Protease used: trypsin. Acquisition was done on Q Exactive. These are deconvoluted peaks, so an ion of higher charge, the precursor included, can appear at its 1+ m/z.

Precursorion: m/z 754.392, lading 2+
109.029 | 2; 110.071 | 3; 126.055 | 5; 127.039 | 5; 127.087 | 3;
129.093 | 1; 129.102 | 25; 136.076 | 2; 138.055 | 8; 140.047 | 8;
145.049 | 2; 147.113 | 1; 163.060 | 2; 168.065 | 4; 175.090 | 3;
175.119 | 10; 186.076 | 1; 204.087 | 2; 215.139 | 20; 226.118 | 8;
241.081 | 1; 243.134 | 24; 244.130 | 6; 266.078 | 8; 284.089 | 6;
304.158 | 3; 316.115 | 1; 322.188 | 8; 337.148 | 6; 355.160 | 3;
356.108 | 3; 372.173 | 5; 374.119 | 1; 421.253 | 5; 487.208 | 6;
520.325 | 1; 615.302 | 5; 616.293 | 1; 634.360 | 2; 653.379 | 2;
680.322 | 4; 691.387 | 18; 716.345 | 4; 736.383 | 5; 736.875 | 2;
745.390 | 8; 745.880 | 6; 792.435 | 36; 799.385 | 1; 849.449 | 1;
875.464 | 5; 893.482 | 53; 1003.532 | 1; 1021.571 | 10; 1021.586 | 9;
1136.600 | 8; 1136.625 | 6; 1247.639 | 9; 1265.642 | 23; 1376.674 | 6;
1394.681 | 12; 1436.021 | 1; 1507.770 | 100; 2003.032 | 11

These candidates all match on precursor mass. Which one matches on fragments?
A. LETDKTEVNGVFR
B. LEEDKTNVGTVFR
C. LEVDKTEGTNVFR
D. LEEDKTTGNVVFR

LEEDKTTGNVVFR, option D. The b and y ion matches total 7 for A, 14 for B, 6 for C and 17 for D.

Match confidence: 0.99
Peaks accounted for: 175.12 is y1, 215.14 is a2, 243.13 is b2, 244.13 is int(DK), 322.19 is y2, 356.11 is int(EED-18), 372.17 is b3, 374.12 is int(EED), 421.25 is y3, 487.21 is b4, 520.33 is y4, 615.30 is b5, 634.36 is y5, 691.39 is y6, 716.35 is b6, 745.39 is precursor-18(2+), 745.88 is precursor-17(2+), 792.44 is y7, 799.39 is b7-18, 875.46 is y8-18, 893.48 is y8, 1021.59 is y9, 1136.60 is y10, 1247.64 is y11-18, 1265.64 is y11, 1376.67 is y12-18, 1394.68 is y12, 1507.77 is precursor